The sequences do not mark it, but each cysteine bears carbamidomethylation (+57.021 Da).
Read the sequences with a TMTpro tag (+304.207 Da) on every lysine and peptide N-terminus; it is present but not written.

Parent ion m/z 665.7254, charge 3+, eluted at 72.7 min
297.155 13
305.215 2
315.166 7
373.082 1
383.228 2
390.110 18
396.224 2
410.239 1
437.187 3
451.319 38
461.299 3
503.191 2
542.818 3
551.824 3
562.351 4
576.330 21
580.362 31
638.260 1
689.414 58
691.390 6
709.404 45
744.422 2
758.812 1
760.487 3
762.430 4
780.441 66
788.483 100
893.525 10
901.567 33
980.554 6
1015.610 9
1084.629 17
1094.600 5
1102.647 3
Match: GVDLVLNSLAEEK 0.99
Modifications: only the fixed ones | Chemical formula: C76[13C]14H153N17[15N]4O28 | Monoisotopic mass: 1994.1545 Da | Error: -0.1 ppm | Bonds covered: 11 of 12 | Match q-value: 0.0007 | From protein: Fatty acid synthase (FASN, P49327) | Location: 1740-1752 | Organism: Homo sapiens
Peak labels: 297.155 [internal LNS-H2O], 305.215 [cleaved tag], 315.166 [internal LNS], 451.319 [y1], 461.299 [b2], 562.351 [y2-H2O], 576.330 [b3], 580.362 [y2], 689.414 [b4], 691.390 [y3-H2O], 709.404 [y3], 760.487 [a5], 762.430 [y4-H2O], 780.441 [y4], 788.483 [b5], 893.525 [y5], 901.567 [b6], 980.554 [y6], 1015.610 [b7], 1084.629 [b8-H2O], 1094.600 [y7], 1102.647 [b8]

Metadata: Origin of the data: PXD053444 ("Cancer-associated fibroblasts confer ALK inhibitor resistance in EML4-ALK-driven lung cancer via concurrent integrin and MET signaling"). Sample species: Homo sapiens. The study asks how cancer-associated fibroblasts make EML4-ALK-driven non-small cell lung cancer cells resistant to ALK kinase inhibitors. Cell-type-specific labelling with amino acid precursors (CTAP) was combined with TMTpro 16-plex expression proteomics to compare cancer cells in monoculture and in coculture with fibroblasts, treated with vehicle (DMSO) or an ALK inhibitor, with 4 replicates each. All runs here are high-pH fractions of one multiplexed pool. Sample conditions: run type: fraction series; extract: whole proteome (no phospho-enrichment); tmt channels: vehicle (DMSO) or ALK inhibitor (AL1), monoculture or coculture with fibroblasts, 4 replicates each; fraction: 17. The digesting enzyme was trypsin. Recorded on Q Exactive.